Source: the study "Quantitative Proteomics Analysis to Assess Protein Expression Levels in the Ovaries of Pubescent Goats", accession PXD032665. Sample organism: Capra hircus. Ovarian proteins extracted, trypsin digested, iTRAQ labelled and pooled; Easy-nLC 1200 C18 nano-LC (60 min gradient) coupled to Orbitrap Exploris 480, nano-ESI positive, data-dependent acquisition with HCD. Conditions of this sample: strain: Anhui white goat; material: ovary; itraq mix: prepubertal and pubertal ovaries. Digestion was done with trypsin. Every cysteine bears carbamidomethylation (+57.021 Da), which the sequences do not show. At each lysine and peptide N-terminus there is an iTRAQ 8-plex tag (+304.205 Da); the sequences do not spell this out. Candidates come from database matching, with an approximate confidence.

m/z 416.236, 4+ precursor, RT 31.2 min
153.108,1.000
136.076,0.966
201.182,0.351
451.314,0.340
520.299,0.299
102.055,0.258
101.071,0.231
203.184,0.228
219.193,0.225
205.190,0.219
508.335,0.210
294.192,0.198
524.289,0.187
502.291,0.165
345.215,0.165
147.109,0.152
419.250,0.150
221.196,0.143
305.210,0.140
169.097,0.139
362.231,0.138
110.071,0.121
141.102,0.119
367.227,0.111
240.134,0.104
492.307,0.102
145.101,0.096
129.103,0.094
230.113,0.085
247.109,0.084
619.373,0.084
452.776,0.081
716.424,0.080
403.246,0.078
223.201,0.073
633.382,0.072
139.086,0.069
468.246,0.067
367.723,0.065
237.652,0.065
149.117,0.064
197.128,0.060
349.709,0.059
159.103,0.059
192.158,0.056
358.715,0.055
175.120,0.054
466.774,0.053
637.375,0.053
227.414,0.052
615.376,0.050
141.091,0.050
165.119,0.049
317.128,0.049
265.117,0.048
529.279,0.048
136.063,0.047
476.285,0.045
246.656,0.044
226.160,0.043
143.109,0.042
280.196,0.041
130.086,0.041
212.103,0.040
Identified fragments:
y(1)	451.314
y(1)++	226.160
y(2)	508.335
y(3)	637.375
b(1)	362.231
b(2)	419.250
b(3)	520.299
b(4)	633.382
b(3)-H2O	502.291
b(4)-H2O	615.376
b(5)-H2O	716.424
a(3)	492.307
imm. Q	101.071
imm. E	102.055
imm. Y	136.076
tag ion	305.210
Potential peptides:
1) GGTLTQYEGK (99%)
Calculated mass: 1660.9246 Da
Explained intensity: 38%
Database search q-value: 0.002
Protein match: UTP--glucose-1-phosphate uridylyltransferase (UGP2, A0A8C2QV41)
Position in protein: 301-310
Observed mass: 1660.915 Da
Order taken from the database: T5-Y7